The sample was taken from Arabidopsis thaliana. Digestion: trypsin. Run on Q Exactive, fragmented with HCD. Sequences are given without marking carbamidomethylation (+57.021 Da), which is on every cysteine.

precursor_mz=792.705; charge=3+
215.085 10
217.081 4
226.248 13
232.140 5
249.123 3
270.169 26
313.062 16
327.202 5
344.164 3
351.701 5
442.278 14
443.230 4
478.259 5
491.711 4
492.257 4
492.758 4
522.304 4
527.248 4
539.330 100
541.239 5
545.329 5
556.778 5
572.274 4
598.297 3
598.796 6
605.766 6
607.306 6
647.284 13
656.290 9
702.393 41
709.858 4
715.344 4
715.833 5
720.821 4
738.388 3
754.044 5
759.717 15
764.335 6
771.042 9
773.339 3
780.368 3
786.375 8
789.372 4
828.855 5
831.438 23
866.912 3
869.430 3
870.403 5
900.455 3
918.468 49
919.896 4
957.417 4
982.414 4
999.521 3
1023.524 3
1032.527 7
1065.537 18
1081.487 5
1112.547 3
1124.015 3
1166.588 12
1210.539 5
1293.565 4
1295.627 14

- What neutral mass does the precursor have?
  2375.093 Da = 3 × (m/z − 1.00728).

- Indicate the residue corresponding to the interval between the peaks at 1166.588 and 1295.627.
  A difference of 129.039 is observed; it matches glutamate (E), residue mass 129.043.

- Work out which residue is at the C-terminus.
  Arginine (R)

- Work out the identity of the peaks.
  {"b2-H3PO4": 215.085, "internal SE": 217.081, "y2": 232.140, "internal TF": 249.123, "y5 2+": 270.169, "b2": 313.062, "internal PTK": 327.202, "internal PM[Oxidation]V": 344.164, "y6 2+": 351.701, "y4": 442.278, "internal PM[Oxidation]VV": 443.230, "b8 2+": 491.711, "b9-H3PO4 2+": 492.257, "b9-H3PO4 2+ iso1": 492.758, "y5-NH3": 522.304, "y5": 539.330, "b10-H3PO4 2+": 556.778, "internal PM[Oxidation]VVE": 572.274, "b10 2+": 605.766, "b11-H3PO4 2+": 607.306, "b11-H2O 2+": 647.284, "b11 2+": 656.290, "y6": 702.393, "b12-H2O 2+": 720.821, "y13-H2O 2+": 738.388, "b13-H2O 2+": 764.335, "b13 2+": 773.339, "b14-H2O 2+": 828.855, "y7": 831.438, "y15 2+": 869.430, "b15-H3PO4 2+": 870.403, "y8-H2O": 900.455, "y8": 918.468, "b8": 982.414, "y18-H2O 2+": 1023.524, "y18 2+": 1032.527, "y9": 1065.537, "b9": 1081.487, "b10-H3PO4": 1112.547, "y10": 1166.588, "b11-H2O": 1293.565, "y11": 1295.627}

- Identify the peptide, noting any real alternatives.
  1) MT[Phospho]PTKPM[Oxidation]VVETFSEYPPLGR (confidence 95%)

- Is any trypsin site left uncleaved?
  No missed sites.

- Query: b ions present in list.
  b2, b8, b9, b10, b11 and b13.